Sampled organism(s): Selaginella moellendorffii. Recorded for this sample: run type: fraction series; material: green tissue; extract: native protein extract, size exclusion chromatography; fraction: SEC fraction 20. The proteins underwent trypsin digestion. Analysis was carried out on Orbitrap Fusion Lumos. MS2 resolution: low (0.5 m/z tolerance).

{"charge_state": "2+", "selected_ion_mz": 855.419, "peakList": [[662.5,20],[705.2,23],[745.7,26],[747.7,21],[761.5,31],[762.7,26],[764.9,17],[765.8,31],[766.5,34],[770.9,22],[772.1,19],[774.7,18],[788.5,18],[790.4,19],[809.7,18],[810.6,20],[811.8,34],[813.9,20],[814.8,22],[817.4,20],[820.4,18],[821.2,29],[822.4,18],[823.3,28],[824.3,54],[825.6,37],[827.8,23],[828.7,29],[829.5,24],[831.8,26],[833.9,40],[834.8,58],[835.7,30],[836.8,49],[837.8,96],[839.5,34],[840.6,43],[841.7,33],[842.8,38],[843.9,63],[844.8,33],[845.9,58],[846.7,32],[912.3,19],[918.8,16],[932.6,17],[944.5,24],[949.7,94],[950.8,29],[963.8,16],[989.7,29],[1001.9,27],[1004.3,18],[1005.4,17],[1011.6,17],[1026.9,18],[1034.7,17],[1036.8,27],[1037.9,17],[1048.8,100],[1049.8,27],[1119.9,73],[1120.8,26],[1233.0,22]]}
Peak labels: b7 at 662.5 | y7 at 747.7 | b8 at 761.5 | y8 at 834.8 | y8 isotope at 835.7 | y9 at 949.7 | y9 isotope at 950.8 | y10 at 1048.8 | y10 isotope at 1049.8 | y11 at 1119.9 | y11 isotope at 1120.8 | y12 at 1233.0
Best hit: SM(ox)GADLAVDSGTESLLK
Confidence: 90%
Backbone bonds with an ion: 6 of 16
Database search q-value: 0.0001
Protein match: Enoyl reductase (ER) domain-containing protein (SELMODRAFT_153092, D8S6G9)
Species: Selaginella moellendorffii
Observed mass: 1708.823 Da
Residues the ladder does not order: S1-D5, G11-K17